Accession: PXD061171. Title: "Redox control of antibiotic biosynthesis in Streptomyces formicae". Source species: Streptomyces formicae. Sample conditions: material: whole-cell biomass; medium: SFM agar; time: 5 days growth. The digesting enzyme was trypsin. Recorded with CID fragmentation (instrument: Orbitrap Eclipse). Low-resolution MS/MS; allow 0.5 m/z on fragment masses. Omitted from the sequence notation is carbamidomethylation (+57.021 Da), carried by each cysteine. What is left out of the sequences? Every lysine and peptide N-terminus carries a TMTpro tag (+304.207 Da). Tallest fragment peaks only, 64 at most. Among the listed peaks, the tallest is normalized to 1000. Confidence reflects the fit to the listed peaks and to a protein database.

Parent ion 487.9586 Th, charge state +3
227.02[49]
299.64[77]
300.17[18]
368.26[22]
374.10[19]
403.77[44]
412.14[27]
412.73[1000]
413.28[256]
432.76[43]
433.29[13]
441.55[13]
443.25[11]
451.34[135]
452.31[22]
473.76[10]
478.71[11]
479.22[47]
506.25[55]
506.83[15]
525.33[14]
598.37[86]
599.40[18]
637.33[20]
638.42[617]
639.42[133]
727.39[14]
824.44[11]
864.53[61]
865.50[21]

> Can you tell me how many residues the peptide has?
7 amino acid residues.

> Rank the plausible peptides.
{"YGIPEFK": "99%"}

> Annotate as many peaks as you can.
y4²⁺ = 412.73, b3 = 638.42, y1 = 451.34, b3 isotope = 639.42, y2 = 598.37, y2²⁺ = 299.64, b5 = 864.53, b6²⁺ = 506.25, y4-H2O²⁺ = 403.77, b5²⁺ = 432.76, b4²⁺ = 368.26, y1 isotope = 452.31, b5 isotope = 865.50, y2 isotope = 599.40, b2 = 525.33

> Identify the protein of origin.
Glutamate synthase subunit beta (J4032_26290, A0ABY3WS64), residues 185 to 191; number of other genes with the same peptide: 1.